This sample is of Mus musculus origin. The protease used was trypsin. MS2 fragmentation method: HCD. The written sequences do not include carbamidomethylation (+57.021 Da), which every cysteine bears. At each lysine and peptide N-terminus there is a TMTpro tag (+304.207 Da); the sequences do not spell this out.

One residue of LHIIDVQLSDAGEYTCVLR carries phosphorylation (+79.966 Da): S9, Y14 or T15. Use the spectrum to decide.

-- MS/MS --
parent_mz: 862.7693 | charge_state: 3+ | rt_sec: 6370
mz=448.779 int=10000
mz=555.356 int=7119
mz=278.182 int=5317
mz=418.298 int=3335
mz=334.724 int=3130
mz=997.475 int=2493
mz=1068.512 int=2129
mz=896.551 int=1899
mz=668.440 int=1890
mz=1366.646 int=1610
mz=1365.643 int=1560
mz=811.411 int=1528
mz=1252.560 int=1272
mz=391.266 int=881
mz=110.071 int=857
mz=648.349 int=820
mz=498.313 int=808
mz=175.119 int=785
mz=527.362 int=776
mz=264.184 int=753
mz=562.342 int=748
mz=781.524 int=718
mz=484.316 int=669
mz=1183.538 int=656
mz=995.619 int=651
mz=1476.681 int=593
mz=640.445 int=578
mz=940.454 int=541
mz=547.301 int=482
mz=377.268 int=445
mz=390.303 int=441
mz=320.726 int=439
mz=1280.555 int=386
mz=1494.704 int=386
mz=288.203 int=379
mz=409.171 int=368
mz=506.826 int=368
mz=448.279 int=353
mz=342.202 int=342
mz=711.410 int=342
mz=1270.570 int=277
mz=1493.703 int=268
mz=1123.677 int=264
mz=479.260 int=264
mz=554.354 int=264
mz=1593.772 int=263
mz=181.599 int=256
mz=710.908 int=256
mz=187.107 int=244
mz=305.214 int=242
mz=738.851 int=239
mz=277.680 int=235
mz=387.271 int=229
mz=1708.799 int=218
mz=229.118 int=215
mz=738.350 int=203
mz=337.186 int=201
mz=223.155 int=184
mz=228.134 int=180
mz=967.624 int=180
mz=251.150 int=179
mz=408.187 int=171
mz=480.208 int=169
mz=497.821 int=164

The modified site is S9, giving LHIIDVQLS(+79.97)DAGEYTCVLR. Checked against y6 at 811.411, y8 at 997.475 and y9 at 1068.512: S9 fits, no fit for Y14. Supporting ion data: y6 at 811.411, y8 at 997.475 and y9 at 1068.512. Fit: S9, not T15.

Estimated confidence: near certain, 99%
Fragment annotation: 175.119 = y1, 288.203 = y2, 387.271 = y3, 547.301 = y4, 648.349 = y5, 811.411 = y6, 940.454 = y7, 997.475 = y8, 1068.512 = y9, 1183.538 = y10, 418.298 = b1, 555.356 = b2, 278.182 = b2 2+, 668.440 = b3, 334.724 = b3 2+, 781.524 = b4, 391.266 = b4 2+, 896.551 = b5, 448.779 = b5 2+, 995.619 = b6, 498.313 = b6 2+, 1123.677 = b7, 562.342 = b7 2+, 1252.560 = y11-H3PO4, 1365.643 = y12-H3PO4, 1493.703 = y13-H3PO4, 710.908 = b10-H3PO4 2+, 390.303 = a1, 527.362 = a2, 640.445 = a3, 967.624 = a6, 223.155 = internal HI-CO, 228.134 = internal VQ, 229.118 = internal ID, 251.150 = internal HI, 342.202 = internal IID, 479.260 = internal HIID, 110.071 = immonium H, 305.214 = tag ion, 711.410 = b10-H3PO4 2+ isotope, 1366.646 = y12-H3PO4 isotope, 1494.704 = y13-H3PO4 isotope